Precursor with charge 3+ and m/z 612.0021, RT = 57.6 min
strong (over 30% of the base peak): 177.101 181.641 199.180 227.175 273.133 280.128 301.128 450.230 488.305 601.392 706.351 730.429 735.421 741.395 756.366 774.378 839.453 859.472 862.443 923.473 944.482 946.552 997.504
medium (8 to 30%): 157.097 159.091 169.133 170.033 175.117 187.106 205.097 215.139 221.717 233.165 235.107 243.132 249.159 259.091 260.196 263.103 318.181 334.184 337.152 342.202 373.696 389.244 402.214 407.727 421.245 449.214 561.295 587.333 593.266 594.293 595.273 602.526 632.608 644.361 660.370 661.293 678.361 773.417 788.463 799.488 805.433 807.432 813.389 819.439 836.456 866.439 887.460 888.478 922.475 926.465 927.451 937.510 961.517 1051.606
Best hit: GVPVHDSGLLEELVEIK
Match probability: 99%
Other contenders: none
Modifications: none
Monoisotopic mass: 1832.9884 Da
Precursor mass error: -2.1 ppm
Matched intensity: 23%
Protein: Low glucose sensor SNF3 (SNF3, P10870)
Protein positions: 309-325
Observed mass: 1832.984 Da
Order not fixed by the main ion series: G1-V2, P3-V4, H5-L9, I16-K17
Interpreted peaks: y7 (859.47), y15++ (839.45), y6 (730.43), b9 (862.44), y13++ (741.40), y4 (488.31), y5 (601.39), y3 (389.24), y2 (260.20), internal-PVHDSG (593.27), internal-ELV (342.20), internal-PVH (334.18), internal-PVHD (449.21), b2 (157.10)

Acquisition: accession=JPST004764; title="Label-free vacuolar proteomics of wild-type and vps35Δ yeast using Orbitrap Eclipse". Organism(s): Saccharomyces cerevisiae. Sample conditions: strain: BY4741; material: isolated vacuoles; genotype: vps35 deletion; time: stationary phase. Protease: trypsin. Precursors were fragmented using HCD; instrument: Orbitrap Eclipse.